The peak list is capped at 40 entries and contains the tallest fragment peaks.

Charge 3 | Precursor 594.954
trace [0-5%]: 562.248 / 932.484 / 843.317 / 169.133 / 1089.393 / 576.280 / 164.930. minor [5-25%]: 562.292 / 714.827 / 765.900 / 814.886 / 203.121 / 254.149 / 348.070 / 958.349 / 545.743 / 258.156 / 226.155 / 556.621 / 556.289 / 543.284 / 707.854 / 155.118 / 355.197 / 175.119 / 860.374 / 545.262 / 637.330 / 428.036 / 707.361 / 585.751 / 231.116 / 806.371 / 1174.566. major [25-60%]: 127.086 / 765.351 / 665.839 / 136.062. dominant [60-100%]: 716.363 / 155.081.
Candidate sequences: {"GPVTGNNISHAHNKT[Phospho]R": "fairly high"}
Modified residues: phosphorylation on T15; Matched intensity: 69%; From protein: Large ribosomal subunit protein bL28 (rpmB, Q9HTN8); Protein's organism: Pseudomonas aeruginosa; Order not shown by the fragments: G1-P2, G5-H10, A11-T15
Fragment assignments: a2+ = 127.086; b2+ = 155.081; y1+ = 175.119; a3+ = 226.155; b3+ = 254.149; y2-H3PO4+ = 258.156; b4+ = 355.197; p-H3PO4+++ = 562.292; y11-H3PO4++ = 637.330; y12-H3PO4++ = 665.839; y12++ = 714.827; y13-H3PO4++ = 716.363; y13++ = 765.351; y14-H3PO4++ = 765.900; y6+ = 806.371; y14++ = 814.886; y8-H3PO4+ = 932.484

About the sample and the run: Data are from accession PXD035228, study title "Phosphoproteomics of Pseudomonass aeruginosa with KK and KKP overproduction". Species: Pseudomonas aeruginosa PAO1. The sample: strain: PAO1; genotype: overexpression of pfkA-pfkB-pfpC (KKP) from pHERD20T; treatment: L-arabinose induction; medium: LB with ampicillin. enzyme=trypsin. The instrument was Q Exactive HF, and the fragmentation method was HCD.